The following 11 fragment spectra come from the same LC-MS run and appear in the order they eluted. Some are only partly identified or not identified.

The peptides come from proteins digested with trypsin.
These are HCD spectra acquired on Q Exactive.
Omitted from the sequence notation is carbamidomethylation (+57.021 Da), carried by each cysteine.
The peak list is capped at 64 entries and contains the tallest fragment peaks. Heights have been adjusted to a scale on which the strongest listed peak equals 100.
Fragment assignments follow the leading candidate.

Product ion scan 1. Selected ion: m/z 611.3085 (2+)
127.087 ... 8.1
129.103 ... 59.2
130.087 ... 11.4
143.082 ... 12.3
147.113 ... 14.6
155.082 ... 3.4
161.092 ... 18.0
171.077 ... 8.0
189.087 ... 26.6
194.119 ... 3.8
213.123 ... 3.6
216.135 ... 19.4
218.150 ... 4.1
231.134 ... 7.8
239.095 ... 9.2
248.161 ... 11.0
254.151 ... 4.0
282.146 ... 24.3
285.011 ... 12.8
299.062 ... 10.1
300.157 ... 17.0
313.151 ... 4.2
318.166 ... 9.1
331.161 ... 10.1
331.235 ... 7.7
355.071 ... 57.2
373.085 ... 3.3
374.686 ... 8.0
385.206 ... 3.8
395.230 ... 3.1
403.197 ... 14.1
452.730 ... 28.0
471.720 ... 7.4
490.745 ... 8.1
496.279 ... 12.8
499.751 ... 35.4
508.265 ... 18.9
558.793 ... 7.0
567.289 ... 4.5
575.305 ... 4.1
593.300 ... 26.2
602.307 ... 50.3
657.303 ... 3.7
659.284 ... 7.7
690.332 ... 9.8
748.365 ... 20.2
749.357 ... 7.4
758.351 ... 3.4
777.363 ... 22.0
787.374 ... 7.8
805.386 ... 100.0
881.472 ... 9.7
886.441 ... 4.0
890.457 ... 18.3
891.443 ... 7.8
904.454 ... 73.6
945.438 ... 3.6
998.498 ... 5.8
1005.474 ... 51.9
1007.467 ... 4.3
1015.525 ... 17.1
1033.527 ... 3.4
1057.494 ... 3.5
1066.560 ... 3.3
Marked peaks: 147.11 = y1 +K, 218.15 = y2 +A, 331.24 = y3 +L, 575.31 = y5 +ED, 690.33 = y6 +D, 777.36 = y7 +S, 1005.47 = y9 +DL, 567.29 = y10(2+) +K, 216.14 = b2 +SK, 331.16 = b3 +D, 129.10 = y1-H2O, 130.09 = y1-NH3, 313.15 = b3-H2O
Best match: SKDLSDEDLAK as its M+1 isotope (0.99)
Elemental formula: C50H85N13O22 | Explained intensity: 22% | Cleavages seen: 9 of 10 | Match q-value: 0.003 | Stretches of unproven order: E7-D8

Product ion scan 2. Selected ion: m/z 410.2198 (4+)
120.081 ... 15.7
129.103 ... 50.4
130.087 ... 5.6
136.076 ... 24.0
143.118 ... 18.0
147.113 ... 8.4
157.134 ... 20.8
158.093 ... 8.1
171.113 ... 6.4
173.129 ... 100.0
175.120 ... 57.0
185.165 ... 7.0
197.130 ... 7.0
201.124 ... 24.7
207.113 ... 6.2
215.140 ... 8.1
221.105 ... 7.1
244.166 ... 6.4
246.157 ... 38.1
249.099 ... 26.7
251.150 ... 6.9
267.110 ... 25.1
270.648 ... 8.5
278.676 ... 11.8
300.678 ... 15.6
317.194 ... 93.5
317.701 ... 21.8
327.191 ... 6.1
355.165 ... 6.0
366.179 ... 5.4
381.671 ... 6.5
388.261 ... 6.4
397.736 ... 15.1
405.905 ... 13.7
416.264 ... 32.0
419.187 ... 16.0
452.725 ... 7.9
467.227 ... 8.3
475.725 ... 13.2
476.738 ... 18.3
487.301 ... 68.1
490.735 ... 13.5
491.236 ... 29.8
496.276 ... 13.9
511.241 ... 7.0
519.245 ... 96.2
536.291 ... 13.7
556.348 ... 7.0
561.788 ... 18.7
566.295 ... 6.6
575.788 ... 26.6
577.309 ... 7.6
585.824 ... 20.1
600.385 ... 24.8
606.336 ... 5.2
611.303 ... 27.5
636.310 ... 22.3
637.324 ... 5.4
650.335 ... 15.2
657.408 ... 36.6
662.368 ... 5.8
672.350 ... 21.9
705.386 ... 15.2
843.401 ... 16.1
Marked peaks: 175.12 = y1 +R, 246.16 = y2 +A, 317.19 = y3 +A, 416.26 = y4 +V, 487.30 = y5 +A, 600.39 = y6 +I, 657.41 = y7 +G, 397.74 = y8(2+) +H, 536.29 = y10(2+) +YN, 585.82 = y11(2+) +V, 201.12 = b2 +SL, 467.23 = b4 +EH, 566.30 = b5 +V, 843.40 = b7 +YN, 490.74 = b8(2+) +H, 519.25 = b9(2+) +G, 575.79 = b10(2+) +I, 611.30 = b11(2+) +A, 158.09 = y1-NH3, 577.31 = y11-NH3(2+), 173.13 = a2, 143.12 = internal-GI-CO, 171.11 = internal-GI, 249.10 = internal-EH-H2O, 267.11 = internal-EH, 366.18 = internal-EHV, 136.08 = immonium Y, 491.24 = b8(2+) isotope
Best match: SLEHVYNHGIAVAAR as its M+1 isotope (0.99)
Elemental formula: C72H113N23O21 | Explained intensity: 66% | Cleavages seen: 11 of 14 | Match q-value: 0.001 | Stretches of unproven order: S1-L2, E3-H4, Y6-N7

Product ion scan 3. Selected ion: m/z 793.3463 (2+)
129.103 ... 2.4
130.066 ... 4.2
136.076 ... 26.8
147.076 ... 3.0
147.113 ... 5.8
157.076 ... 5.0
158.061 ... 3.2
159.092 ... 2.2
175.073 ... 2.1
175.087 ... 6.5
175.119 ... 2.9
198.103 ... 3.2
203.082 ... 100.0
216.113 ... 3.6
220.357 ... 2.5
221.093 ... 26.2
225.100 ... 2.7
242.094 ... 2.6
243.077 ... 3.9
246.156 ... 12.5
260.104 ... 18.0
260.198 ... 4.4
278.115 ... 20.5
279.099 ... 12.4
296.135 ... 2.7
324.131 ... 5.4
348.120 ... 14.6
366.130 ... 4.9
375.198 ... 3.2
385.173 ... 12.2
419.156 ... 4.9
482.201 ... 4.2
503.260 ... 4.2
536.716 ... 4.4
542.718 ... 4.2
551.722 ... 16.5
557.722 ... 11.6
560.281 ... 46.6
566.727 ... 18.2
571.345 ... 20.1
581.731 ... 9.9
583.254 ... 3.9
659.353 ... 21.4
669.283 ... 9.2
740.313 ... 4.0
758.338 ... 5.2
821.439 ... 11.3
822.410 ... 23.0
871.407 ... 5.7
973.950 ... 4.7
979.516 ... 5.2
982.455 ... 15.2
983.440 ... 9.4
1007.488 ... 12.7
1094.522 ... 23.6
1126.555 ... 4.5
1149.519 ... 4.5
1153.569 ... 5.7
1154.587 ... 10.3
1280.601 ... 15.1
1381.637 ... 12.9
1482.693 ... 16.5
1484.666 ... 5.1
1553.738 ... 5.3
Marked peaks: 175.12 = y1 +R, 246.16 = y2 +A, 375.20 = y3 +E, 560.28 = y5 +AN, 324.13 = b3 +HEG, 482.20 = b5 +AS, 583.25 = b6 +T, 296.14 = a3
Best match: HEGASTEQDAANEAR (0.65)

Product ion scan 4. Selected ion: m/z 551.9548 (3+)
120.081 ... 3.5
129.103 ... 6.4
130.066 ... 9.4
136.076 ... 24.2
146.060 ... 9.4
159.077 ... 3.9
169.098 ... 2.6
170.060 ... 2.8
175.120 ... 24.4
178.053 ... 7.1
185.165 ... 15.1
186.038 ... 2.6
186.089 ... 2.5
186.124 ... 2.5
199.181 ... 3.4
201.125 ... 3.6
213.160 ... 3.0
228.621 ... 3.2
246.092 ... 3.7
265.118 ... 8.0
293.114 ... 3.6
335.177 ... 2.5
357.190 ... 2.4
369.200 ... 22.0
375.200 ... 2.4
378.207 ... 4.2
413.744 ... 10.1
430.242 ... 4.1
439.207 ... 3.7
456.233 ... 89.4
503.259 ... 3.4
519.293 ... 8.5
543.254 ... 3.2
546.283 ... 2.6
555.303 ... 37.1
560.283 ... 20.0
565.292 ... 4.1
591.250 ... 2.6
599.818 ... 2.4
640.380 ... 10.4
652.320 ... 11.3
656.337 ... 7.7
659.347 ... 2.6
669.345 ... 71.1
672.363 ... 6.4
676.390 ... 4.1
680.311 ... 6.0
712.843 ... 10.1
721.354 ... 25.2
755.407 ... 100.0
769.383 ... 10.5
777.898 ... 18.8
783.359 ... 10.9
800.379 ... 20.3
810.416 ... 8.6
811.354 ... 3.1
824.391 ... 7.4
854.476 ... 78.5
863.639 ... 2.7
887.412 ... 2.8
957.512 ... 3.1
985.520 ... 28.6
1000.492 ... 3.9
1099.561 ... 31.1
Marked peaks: 175.12 = y1 +R, 369.20 = y3 +GH, 456.23 = y4 +S, 228.62 = y4(2+), 555.30 = y5 +V, 669.35 = y6 +N, 335.18 = y6(2+), 800.38 = y7 +M, 721.35 = y13(2+), 777.90 = y14(2+) +L, 213.16 = b2 +VL, 640.38 = b6, 755.41 = b7 +D, 378.21 = b7(2+), 854.48 = b8 +V, 985.52 = b9 +M, 1099.56 = b10 +N, 599.82 = b11(2+) +V, 439.21 = y4-NH3, 652.32 = y6-NH3, 783.36 = y7-NH3, 712.84 = y13-NH3(2+), 769.38 = y14-NH3(2+), 185.17 = a2, 546.28 = precursor-NH3(3+), 246.09 = internal-MN
Best match: VLGRVDDVMNVSGHR (0.99)
Elemental formula: C68H116N24O22S | Explained intensity: 75% | Cleavages seen: 10 of 14 | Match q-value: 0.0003 | Specificity: one end was not made by the enzyme | Stretches of unproven order: G3-D6, G13-H14

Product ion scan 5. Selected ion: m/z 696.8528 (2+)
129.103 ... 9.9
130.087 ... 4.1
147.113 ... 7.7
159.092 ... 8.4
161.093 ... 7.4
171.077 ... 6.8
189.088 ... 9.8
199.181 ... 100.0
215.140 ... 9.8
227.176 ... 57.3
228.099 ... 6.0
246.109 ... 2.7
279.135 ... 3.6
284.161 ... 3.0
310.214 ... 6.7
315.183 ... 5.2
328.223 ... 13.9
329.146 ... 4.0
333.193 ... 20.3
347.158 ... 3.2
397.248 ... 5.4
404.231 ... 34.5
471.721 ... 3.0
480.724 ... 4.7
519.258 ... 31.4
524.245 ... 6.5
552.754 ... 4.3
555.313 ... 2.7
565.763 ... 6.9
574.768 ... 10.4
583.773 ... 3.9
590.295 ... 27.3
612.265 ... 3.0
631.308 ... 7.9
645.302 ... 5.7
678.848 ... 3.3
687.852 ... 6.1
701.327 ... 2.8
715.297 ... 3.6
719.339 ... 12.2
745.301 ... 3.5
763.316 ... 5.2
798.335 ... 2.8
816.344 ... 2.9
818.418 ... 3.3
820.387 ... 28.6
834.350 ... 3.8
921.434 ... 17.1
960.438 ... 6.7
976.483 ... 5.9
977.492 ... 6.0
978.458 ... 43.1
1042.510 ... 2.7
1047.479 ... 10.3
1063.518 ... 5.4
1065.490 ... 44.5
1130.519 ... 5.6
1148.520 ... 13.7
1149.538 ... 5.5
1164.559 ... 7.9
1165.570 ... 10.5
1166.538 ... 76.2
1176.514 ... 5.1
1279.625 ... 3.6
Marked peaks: 921.43 = y9, 978.46 = y10 +G, 1065.49 = y11 +S, 1166.54 = y12 +T, 583.77 = y12(2+), 1279.63 = y13 +L, 227.18 = b2 +LL, 328.22 = b3 +T, 960.44 = y10-H2O, 480.72 = y10-H2O(2+), 1047.48 = y11-H2O, 524.25 = y11-H2O(2+), 1148.52 = y12-H2O, 574.77 = y12-H2O(2+), 631.31 = y13-H2O(2+), 310.21 = b3-H2O, 397.25 = b4-H2O, 199.18 = a2, 687.85 = precursor-H2O(2+), 161.09 = internal-TS-CO, 171.08 = internal-TS-H2O, 189.09 = internal-TS, 215.14 = internal-LT, 228.10 = internal-TSG-H2O, 246.11 = internal-TSG
Best match: LLTSGGTSEDAVSR (0.75); or LLTSGTGSEDAVSR (0.10)
The peaks leave doubt about the order of one residue pair.

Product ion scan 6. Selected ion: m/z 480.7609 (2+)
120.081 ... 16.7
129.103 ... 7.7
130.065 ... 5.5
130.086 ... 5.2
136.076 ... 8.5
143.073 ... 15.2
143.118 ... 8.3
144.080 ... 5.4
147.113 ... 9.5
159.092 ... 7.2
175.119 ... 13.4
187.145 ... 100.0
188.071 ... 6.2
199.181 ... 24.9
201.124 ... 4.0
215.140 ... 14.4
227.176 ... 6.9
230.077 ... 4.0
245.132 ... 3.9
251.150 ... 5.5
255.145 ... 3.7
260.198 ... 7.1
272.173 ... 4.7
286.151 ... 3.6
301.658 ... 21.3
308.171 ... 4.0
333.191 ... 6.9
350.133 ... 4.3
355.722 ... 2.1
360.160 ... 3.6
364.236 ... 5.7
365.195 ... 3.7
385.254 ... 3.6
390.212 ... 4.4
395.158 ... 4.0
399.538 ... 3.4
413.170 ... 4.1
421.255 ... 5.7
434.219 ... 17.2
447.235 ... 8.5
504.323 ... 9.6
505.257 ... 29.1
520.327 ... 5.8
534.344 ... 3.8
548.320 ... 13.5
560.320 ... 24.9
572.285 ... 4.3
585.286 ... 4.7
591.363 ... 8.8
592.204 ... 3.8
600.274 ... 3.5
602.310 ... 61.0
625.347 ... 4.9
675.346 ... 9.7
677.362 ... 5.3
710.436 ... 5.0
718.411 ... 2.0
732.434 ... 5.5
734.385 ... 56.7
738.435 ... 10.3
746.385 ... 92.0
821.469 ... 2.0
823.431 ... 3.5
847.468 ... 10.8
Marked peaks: 147.11 = y1 +K, 333.19 = y2 +W, 390.21 = y3 +G, 447.24 = y4 +G, 560.32 = y5 +L, 675.35 = y6 +D, 746.39 = y7 +A, 215.14 = b2 +TI, 129.10 = y1-H2O, 130.09 = y1-NH3, 187.15 = a2, 159.09 = immonium W
Best match: TIADLGGWK (0.99)
Elemental formula: C44H69N11O13 | Explained intensity: 37% | Cleavages seen: 7 of 8 | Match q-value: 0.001 | Specificity: one end was not made by the enzyme | Stretches of unproven order: T1-I2

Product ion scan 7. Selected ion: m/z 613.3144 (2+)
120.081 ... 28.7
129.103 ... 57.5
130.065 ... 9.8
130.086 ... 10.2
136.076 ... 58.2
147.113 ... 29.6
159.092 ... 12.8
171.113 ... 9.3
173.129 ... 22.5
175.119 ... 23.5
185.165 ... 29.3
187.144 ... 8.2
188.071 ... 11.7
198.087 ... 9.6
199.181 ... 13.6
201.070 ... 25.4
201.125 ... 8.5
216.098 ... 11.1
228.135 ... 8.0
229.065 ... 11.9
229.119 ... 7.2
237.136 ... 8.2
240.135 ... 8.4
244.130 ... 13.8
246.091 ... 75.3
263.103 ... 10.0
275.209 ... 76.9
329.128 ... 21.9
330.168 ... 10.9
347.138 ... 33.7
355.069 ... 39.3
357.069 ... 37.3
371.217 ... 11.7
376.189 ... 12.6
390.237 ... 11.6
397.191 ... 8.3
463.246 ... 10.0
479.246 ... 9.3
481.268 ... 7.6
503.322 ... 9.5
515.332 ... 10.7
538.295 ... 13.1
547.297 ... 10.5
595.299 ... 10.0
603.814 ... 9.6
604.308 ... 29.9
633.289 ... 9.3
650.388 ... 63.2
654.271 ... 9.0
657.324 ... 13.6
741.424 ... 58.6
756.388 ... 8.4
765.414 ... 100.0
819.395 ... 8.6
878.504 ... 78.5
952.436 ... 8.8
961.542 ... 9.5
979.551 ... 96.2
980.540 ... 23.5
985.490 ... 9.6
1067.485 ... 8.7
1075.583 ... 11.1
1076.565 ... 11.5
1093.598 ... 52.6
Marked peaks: 147.11 = y1 +K, 275.21 = y2 +K, 390.24 = y3 +D, 503.32 = y4 +L, 650.39 = y5 +F, 765.41 = y6 +D, 878.50 = y7 +L, 979.55 = y8 +T, 1093.60 = y9 +N, 547.30 = y9(2+), 246.09 = b2 +MN, 347.14 = b3 +T, 129.10 = y1-H2O, 130.09 = y1-NH3, 961.54 = y8-H2O, 481.27 = y8-H2O(2+), 1075.58 = y9-H2O, 1076.57 = y9-NH3, 538.30 = y9-H2O(2+), 229.07 = b2-NH3, 329.13 = b3-H2O, 603.81 = precursor-H2O(2+), 604.31 = precursor-NH3(2+), 198.09 = internal-NT-H2O, 201.13 = internal-LD-CO, 216.10 = internal-NT, 229.12 = internal-LD, 244.13 = internal-DK, 263.10 = internal-DF, 330.17 = internal-TLD, 376.19 = internal-LDF, 120.08 = immonium F
Best match: MNTLDFLDKK as its M+1 isotope (0.90)
Elemental formula: C54H89N13O17S | Explained intensity: 63% | Cleavages seen: 9 of 9 | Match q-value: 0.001 | Stretches of unproven order: none

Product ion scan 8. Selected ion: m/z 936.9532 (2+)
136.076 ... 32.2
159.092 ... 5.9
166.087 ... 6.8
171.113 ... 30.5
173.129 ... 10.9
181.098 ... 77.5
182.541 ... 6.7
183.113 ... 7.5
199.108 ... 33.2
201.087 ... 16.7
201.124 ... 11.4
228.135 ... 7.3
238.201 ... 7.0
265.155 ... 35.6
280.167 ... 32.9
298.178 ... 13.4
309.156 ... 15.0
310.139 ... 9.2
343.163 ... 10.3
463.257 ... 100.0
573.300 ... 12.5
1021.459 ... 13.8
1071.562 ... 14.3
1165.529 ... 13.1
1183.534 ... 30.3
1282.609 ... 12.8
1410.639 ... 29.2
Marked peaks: 166.09 = y1 +F, 265.16 = y2 +V, 463.26 = y4 +PT, 201.09 = b2 +AE, 1183.53 = b12, 1282.61 = b13 +V, 1410.64 = b14 +Q, 573.30 = y5-H2O, 1165.53 = b12-H2O, 171.11 = internal-LG, 173.13 = internal-LS-CO, 181.10 = internal-PT-H2O, 183.11 = internal-LS-H2O, 199.11 = internal-PT, 201.12 = internal-LS, 228.14 = internal-VQ, 280.17 = internal-PTV-H2O, 298.18 = internal-PTV, 343.16 = internal-LGGD, 136.08 = immonium Y
Best match: AELGGDLSGGYYVQPTVF (0.90)
Elemental formula: C86H125N19O28 | Explained intensity: 88% | Cleavages seen: 6 of 17 | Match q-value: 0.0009 | Specificity: one end was not made by the enzyme | Stretches of unproven order: A1-E2, L3-Y12, P15-T16

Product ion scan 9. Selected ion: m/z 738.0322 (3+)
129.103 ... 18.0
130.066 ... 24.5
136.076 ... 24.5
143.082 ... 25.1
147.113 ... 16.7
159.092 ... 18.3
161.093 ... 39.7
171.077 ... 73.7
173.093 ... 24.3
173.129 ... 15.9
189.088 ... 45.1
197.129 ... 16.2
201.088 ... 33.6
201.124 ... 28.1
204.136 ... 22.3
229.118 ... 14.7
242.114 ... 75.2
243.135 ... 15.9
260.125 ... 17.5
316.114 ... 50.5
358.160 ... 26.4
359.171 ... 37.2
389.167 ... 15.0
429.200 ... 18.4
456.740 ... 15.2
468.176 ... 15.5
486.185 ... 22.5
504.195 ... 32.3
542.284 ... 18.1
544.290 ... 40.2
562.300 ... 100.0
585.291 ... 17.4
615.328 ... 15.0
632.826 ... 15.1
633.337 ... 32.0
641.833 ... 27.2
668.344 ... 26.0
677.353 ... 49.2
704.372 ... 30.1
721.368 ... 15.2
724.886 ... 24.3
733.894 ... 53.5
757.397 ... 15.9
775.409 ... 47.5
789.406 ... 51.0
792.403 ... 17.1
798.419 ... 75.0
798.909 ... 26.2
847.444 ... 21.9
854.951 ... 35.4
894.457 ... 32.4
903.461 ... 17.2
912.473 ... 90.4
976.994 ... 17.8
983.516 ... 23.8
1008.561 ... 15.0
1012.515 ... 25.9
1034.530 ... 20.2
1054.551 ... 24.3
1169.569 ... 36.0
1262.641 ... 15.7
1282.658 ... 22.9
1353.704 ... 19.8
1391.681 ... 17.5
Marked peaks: 147.11 = y1 +K, 204.14 = y2 +G, 562.30 = y5 +PAW(+3.99), 633.34 = y6 +A, 704.37 = y7 +A, 775.41 = y8 +A, 912.47 = y9 +H, 456.74 = y9(2+), 983.52 = y10 +A, 1054.55 = y11 +A, 1169.57 = y12 +D, 585.29 = y12(2+), 1282.66 = y13 +L, 641.83 = y13(2+), 1353.70 = y14 +A, 677.35 = y14(2+), 733.89 = y15(2+) +L, 798.42 = y16(2+) +E, 854.95 = y17(2+) +I, 976.99 = y19(2+) +ED, 1012.52 = y20(2+) +A, 189.09 = b2 +ST, 260.13 = b3 +A, 389.17 = b4 +E, 504.20 = b5 +D, 129.10 = y1-H2O, 632.83 = y13-H2O(2+), 668.34 = y14-H2O(2+), 724.89 = y15-H2O(2+), 789.41 = y16-H2O(2+), 903.46 = y18-H2O(2+), 171.08 = b2-H2O, 242.11 = b3-H2O, 486.19 = b5-H2O, 161.09 = a2, 143.08 = internal-AA, 173.09 = internal-TA, 201.09 = internal-AE, 201.12 = internal-DI-CO, 229.12 = internal-DI, 243.14 = internal-IE, 316.11 = internal-AED, 358.16 = internal-EDI, 359.17 = internal-PAW(+3.99), 429.20 = internal-AEDI, 159.09 = immonium W
Best match: STAEDIELALDAAHAAAPAW(+3.99)GK (0.85)
Elemental formula: C96H150N26O34 | Explained intensity: 81% | Cleavages seen: 18 of 21 | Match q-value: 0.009 | Stretches of unproven order: S1-T2, P18-W20

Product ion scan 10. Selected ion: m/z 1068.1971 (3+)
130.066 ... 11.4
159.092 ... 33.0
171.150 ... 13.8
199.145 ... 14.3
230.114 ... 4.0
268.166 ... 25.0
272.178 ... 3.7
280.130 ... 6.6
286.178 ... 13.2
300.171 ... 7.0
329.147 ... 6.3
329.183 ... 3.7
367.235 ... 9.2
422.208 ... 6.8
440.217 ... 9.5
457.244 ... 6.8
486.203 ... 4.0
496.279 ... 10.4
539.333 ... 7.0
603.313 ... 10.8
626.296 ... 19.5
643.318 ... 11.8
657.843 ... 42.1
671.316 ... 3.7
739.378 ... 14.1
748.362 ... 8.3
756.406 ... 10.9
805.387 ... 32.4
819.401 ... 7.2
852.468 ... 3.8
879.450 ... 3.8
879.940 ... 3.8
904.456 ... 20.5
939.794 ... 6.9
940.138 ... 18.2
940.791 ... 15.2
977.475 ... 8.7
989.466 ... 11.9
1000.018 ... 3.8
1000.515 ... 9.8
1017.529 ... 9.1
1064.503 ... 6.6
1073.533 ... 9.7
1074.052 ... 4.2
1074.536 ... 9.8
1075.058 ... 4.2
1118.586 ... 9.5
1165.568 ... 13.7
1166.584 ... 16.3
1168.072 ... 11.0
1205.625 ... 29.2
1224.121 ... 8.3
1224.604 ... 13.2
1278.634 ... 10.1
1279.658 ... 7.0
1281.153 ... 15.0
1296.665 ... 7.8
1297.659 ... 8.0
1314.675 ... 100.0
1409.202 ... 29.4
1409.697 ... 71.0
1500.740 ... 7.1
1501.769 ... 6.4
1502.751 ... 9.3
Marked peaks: 539.33 = y5, 879.45 = y15(2+), 1000.52 = y17(2+) +LE, 1074.05 = y18(2+) +F, 1224.60 = y20(2+) +DW, 1281.15 = y21(2+) +L, 1409.70 = y23(2+) +PC, 1502.75 = y25(2+) +SV, 199.15 = b2 +VV, 286.18 = b3 +S, 268.17 = b3-H2O, 367.24 = b4-H2O, 171.15 = a2, 486.20 = internal-PCLD, 159.09 = immonium W
Best match: VVSVPCLDWFLEQDQ(+0.98)AYRDEVIPPAVR (0.45); or VVSVPCLDWFLEQ(+0.98)DQAYRDEVIPPAVR (0.40)
The fragments leave the site open.

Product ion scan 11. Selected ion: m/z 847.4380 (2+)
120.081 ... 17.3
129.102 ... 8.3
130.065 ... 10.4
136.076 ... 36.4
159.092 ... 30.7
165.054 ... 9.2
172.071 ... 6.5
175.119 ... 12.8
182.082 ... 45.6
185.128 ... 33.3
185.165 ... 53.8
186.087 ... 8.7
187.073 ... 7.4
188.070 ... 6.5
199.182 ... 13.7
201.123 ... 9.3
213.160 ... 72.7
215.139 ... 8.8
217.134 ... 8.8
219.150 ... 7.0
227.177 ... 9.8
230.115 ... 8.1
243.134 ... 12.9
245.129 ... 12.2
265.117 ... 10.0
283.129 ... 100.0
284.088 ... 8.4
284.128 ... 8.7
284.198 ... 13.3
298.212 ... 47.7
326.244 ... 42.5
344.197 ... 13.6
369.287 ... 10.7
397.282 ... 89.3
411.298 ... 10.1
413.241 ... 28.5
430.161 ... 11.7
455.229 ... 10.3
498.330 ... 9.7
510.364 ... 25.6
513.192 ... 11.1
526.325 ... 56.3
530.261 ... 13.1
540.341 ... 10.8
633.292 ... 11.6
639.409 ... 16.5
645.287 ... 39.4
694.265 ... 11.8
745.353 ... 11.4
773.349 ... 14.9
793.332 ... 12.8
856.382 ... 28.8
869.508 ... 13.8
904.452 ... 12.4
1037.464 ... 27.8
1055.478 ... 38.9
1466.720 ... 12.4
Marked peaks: 182.08 = y1 +Y, 283.13 = y2 +T, 1055.48 = y10, 213.16 = b2 +VI, 326.24 = b3 +I, 397.28 = b4 +A, 510.36 = b5 +L, 639.41 = b6 +E, 265.12 = y2-H2O, 694.27 = y7-H2O, 793.33 = y8-H2O, 1037.46 = y10-H2O, 185.17 = a2, 369.29 = a4, 185.13 = internal-IA, 187.07 = internal-GE, 199.18 = internal-II-CO, 215.14 = internal-LE-CO, 217.13 = internal-PF-CO, 227.18 = internal-II, 230.12 = internal-GAT, 243.13 = internal-LE, 245.13 = internal-PF, 298.21 = internal-IIA, 344.20 = internal-PFV, 411.30 = internal-IIAL, 530.26 = internal-PFVGE, 645.29 = internal-PFVGED, 120.08 = immonium F, 136.08 = immonium Y
Best match: VIIALEPFVGEDGATY (0.90)
Elemental formula: C79H120N16O25 | Explained intensity: 69% | Cleavages seen: 7 of 15 | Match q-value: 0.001 | Specificity: one end was not made by the enzyme | Stretches of unproven order: V1-I2, P7-A14